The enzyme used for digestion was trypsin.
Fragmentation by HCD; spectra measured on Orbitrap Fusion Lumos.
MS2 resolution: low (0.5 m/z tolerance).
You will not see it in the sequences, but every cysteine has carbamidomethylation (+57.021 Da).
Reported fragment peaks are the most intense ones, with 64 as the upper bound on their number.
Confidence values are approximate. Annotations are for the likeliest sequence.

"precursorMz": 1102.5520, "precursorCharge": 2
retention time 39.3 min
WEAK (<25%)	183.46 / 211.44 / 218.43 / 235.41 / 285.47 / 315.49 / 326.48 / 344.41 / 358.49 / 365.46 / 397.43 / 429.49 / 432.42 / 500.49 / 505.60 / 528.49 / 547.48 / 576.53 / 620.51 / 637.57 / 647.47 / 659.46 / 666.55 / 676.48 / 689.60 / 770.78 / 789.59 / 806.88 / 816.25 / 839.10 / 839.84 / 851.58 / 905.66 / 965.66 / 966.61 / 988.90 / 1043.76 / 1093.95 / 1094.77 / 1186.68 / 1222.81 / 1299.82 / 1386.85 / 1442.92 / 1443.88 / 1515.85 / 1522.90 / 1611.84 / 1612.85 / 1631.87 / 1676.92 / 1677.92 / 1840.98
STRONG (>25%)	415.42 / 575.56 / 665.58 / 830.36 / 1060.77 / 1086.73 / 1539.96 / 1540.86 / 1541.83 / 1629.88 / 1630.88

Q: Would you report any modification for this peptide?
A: None to report.

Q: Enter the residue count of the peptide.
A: Number of residues: 20.

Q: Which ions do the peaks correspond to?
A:
218.43 y2 +AK
365.46 y3 +F
575.56 y5 +PL
689.60 y6 +N
905.66 y8 +SE
1222.81 y11 +GFL
1442.92 y13 +GY
1539.96 y14 +P
770.78 y14++
1676.92 y15 +H
839.10 y15++
988.90 y18++ +DAI
344.41 b3 +EVD
415.42 b4 +A
528.49 b5 +I
665.58 b6 +H
1186.68 b11
1299.82 b12 +L
1386.85 b13 +S
1515.85 b14 +E
1629.88 b15 +N
1522.90 y14-NH3
211.44 b2-H2O
397.43 b4-H2O
647.47 b6-H2O
965.66 b9-NH3
1611.84 b15-H2O
500.49 a5
637.57 a6
1093.95 precursor-H2O++
576.53 y5 iso1
666.55 b6 iso1
966.61 b9-NH3 iso1
1443.88 y13 iso1
1540.86 y14 iso1
1612.85 b15-H2O iso1
1630.88 b15 iso1
1677.92 y15 iso1

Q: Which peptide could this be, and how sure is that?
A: {"EVDAIHPGYGFLSENPLFAK": "very high, 99%"}

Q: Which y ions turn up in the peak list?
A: y2, y3, y5, y6, y8, y11, y13, y14, y15 and y18.

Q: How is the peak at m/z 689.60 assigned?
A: Identity of m/z 689.60: y6 - the last 6 residues (NPLFAK), charge 1+.

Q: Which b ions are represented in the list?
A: b3, b4, b5, b6, b11, b12, b13, b14 and b15.

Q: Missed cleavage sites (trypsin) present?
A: No missed cleavages.